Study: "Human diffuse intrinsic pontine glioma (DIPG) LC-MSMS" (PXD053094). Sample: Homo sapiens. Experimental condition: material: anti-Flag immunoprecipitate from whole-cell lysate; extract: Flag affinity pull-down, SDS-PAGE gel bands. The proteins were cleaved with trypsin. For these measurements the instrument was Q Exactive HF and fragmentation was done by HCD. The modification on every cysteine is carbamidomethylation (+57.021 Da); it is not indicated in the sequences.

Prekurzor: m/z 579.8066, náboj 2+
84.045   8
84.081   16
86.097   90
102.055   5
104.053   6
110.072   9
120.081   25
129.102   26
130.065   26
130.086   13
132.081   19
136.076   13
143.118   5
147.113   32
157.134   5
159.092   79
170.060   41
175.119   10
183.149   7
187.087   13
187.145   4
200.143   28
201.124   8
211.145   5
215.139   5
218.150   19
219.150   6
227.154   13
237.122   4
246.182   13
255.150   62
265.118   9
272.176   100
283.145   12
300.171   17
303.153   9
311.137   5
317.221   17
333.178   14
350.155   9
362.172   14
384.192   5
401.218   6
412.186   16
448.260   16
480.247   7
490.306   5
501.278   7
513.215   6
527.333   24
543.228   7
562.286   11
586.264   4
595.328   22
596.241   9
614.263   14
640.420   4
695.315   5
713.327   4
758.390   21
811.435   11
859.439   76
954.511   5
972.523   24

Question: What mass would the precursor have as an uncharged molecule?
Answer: It comes to 1157.599 Da, via (m/z − 1.00728) × 2.

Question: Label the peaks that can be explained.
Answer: 147.113 = y(1) +K | 246.182 = y(2) +V | 317.221 = y(3) +A | 448.260 = y(4) +M | 595.328 = y(5) +F | 758.390 = y(6) +Y | 859.439 = y(7) +T | 972.523 = y(8) +L | 300.171 = b(2) +WL | 401.218 = b(3) +T | 129.102 = y(1)-H2O | 130.086 = y(1)-NH3 | 954.511 = y(8)-H2O | 272.176 = a(2) | 187.145 = internal LT-CO | 215.139 = internal LT | 237.122 = internal TY-CO | 265.118 = internal TY | 283.145 = internal YF-CO | 311.137 = internal YF | 350.155 = internal FMA | 412.186 = internal TYF | 513.215 = internal YFMA | 543.228 = internal TYFM | 84.081 = imm K-NH3 | 86.097 = imm L/I | 104.053 = imm M | 120.081 = imm F | 136.076 = imm Y | 159.092 = imm W

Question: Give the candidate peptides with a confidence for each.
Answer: WLTYFMAVK
Match probability: 0.99

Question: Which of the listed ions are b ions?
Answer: b2 and b3.

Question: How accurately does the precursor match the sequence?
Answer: Theoretical m/z = 579.8044, thus error = +3.7 ppm.

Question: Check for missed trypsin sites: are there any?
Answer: It has none.